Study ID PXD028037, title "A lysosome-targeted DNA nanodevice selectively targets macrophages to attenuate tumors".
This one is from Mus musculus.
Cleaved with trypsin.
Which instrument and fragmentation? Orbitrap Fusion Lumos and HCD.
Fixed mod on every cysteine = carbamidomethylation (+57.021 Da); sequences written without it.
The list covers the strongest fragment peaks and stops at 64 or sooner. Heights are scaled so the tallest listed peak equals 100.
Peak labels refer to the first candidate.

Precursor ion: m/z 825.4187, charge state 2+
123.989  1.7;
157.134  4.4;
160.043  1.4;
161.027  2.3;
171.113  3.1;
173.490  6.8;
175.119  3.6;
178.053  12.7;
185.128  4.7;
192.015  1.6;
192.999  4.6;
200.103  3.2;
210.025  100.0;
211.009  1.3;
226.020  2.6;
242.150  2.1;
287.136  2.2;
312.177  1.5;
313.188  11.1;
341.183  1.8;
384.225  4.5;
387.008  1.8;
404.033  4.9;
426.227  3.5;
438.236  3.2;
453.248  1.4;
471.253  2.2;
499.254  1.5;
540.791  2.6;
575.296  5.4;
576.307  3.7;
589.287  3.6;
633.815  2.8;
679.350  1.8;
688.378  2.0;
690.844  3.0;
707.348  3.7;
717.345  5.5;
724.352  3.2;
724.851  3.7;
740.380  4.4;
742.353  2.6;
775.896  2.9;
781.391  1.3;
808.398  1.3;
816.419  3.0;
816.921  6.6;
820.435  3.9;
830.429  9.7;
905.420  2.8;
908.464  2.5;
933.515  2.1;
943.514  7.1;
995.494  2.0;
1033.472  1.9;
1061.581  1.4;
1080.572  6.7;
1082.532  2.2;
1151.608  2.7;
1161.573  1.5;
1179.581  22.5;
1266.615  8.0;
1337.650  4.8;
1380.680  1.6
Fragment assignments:
* 157.134 = a2
* 185.128 = b2
* 287.136 = internal QAS
* 313.188 = b3
* 384.225 = b4
* 438.236 = y3
* 453.248 = b5-H2O
* 471.253 = b5
* 575.296 = y4
* 633.815 = y11²⁺
* 688.378 = y5
* 724.851 = y13-NH3²⁺
* 781.391 = b9-H2O
* 816.419 = p-H2O²⁺
* 908.464 = y7
* 995.494 = y8
* 1082.532 = y9
* 1161.573 = y10-H2O
* 1179.581 = y10
* 1266.615 = y11
* 1337.650 = y12
Ranked matches:
1. ALQASPSSGYLHYQK - 99%
Modifications: none
Precursor error: +1.2 ppm
Explained intensity: 28%
Bonds covered: 10 of 14
Protein match: Antiviral innate immune response effector IFIT1 (Ifit1, Q64282)
Organism: Mus musculus
Observed mass: 1648.823 Da
Residues the ladder does not order: A1-L2, G9-Y10, Y13-K15
Apparently also in the isolation window: VAVNDAHLLQYNHR (2+), giving b2 171.113, y1 175.119, y2 312.177, b5 499.254, y4 589.287, b7 707.348, y5 717.345, b8 820.435, y6 830.429, b9 933.515, y7 943.514, b10 1061.581, y8 1080.572, y9 1151.608, y11 1380.680